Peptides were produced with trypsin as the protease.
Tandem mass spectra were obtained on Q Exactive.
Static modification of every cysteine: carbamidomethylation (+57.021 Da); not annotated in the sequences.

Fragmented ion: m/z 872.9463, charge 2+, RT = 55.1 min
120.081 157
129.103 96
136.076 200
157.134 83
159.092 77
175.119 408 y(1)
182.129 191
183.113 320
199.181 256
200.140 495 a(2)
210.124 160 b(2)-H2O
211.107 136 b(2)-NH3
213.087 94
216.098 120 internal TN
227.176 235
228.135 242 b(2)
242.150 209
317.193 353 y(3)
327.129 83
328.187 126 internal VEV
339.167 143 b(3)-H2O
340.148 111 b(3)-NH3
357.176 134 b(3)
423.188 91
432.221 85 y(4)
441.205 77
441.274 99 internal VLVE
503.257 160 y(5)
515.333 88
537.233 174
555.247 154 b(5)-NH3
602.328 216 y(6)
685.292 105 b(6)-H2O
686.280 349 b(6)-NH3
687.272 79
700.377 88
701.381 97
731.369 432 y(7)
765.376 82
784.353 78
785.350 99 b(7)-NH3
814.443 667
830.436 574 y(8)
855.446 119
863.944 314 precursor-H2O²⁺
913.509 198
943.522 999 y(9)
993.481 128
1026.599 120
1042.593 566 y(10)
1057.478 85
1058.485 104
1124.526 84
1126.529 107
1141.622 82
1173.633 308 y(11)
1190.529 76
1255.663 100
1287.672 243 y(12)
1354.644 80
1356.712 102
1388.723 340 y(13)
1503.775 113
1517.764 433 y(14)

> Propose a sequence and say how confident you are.
* QVETNMVLVEVADAAR | 0.99
Probably co-isolated: IQFTNDLVPSDIVGAR [z=2] - 242.150 = b(2) | 515.333 = y(5) | 814.443 = y(8) | 913.509 = y(9) | 1026.599 = y(10) | 1141.622 = y(11) | 1255.663 = y(12) | 1356.712 = y(13) | 1503.775 = y(14)